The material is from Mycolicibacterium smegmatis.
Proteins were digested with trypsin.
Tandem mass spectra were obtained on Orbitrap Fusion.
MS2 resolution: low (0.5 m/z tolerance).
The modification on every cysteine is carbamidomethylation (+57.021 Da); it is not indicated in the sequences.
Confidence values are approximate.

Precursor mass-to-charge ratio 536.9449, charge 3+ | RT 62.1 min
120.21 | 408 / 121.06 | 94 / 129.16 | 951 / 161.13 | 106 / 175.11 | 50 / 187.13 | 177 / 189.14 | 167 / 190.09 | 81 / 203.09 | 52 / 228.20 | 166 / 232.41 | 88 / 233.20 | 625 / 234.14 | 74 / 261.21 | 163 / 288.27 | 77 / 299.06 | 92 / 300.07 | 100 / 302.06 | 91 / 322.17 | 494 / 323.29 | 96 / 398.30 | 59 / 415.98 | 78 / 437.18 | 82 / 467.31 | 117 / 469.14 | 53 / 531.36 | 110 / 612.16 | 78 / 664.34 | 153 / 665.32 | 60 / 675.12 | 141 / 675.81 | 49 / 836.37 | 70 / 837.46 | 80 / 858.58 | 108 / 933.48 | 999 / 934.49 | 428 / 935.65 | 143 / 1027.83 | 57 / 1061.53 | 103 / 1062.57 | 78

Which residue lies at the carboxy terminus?
Arginine [R].

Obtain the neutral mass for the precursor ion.
Using (m/z − 1.00728) × 3, the mass is 1607.813 Da.

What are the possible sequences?
FLGMVKPGDQVDFR
Chance of being right: 0.99

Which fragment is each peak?
| m/z | ion |
|---|---|
| 120.21 | imm F |
| 175.11 | y1 |
| 233.20 | a2 |
| 261.21 | b2 |
| 300.07 | b3-H2O |
| 322.17 | y2 |
| 415.98 | b8^2 |
| 437.18 | y3 |
| 467.31 | y8^2 |
| 664.34 | y5 |
| 665.32 | y5 isotope |
| 675.12 | y12^2 |
| 836.37 | y7 |
| 933.48 | y8 |
| 934.49 | y8 isotope |
| 1061.53 | y9 |
| 1062.57 | y9 isotope |

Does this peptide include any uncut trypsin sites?
No missed sites.

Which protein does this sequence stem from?
Fatty acid synthase (MSMEI_4637, I7GCU8), residues 1299 to 1312.